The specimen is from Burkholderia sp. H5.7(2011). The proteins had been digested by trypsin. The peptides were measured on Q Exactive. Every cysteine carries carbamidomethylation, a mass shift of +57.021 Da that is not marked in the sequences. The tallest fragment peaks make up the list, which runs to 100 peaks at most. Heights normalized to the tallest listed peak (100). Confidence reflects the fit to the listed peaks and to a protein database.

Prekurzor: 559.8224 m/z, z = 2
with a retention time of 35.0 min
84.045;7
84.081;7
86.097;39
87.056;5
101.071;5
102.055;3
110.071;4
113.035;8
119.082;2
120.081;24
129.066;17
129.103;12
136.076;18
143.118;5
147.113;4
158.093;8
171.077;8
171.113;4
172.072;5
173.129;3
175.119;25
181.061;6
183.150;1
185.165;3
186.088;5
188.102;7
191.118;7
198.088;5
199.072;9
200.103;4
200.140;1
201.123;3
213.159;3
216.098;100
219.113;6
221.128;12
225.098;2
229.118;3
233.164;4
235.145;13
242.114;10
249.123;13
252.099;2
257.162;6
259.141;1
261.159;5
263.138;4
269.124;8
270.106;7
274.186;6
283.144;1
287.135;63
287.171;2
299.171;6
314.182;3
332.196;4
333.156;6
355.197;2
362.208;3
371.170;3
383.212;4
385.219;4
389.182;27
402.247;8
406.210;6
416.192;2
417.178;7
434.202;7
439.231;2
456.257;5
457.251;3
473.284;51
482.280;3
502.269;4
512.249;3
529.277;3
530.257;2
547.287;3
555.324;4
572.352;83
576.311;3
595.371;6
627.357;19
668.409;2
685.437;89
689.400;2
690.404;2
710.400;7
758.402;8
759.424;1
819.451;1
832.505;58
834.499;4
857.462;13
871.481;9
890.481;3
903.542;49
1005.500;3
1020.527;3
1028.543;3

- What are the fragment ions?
  84.045 = imm. Q-NH3; 86.097 = imm. L/I; 87.056 = imm. N; 101.071 = imm. Q; 120.081 = imm. F; 143.118 = internal-VA-CO; 158.093 = y1-NH3; 171.113 = internal-VA; 175.119 = y1; 185.165 = internal-LV-CO; 186.088 = internal-NA; 188.102 = a2; 191.118 = internal-AF-CO; 198.088 = b2-H2O; 199.072 = b2-NH3; 200.103 = internal-AQ; 213.159 = internal-LV; 216.098 = b2; 219.113 = internal-AF; 233.164 = internal-FL-CO; 257.162 = y2-NH3; 259.141 = a3; 261.159 = internal-FL; 269.124 = b3-H2O; 270.106 = b3-NH3; 274.186 = y2; 287.135 = b3; 299.171 = internal-VAQ; 332.196 = internal-AFL; 333.156 = internal-NAF; 385.219 = y3-NH3; 402.247 = y3; 406.210 = a4; 416.192 = b4-H2O; 417.178 = b4-NH3; 434.202 = b4; 456.257 = y4-NH3; 473.284 = y4; 529.277 = b5-H2O; 530.257 = b5-NH3; 547.287 = b5; 555.324 = y5-NH3; 572.352 = y5; 668.409 = y6-NH3; 685.437 = y6; 832.505 = y7; 903.542 = y8

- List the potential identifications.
  TNAFLVAQVR
Confidence: near certain
Likely co-fragmented peptide: TFIMPGQAVR (2+), giving 249.123 = b2; 362.208 = b3; 627.357 = y6; 758.402 = y7; 871.481 = y8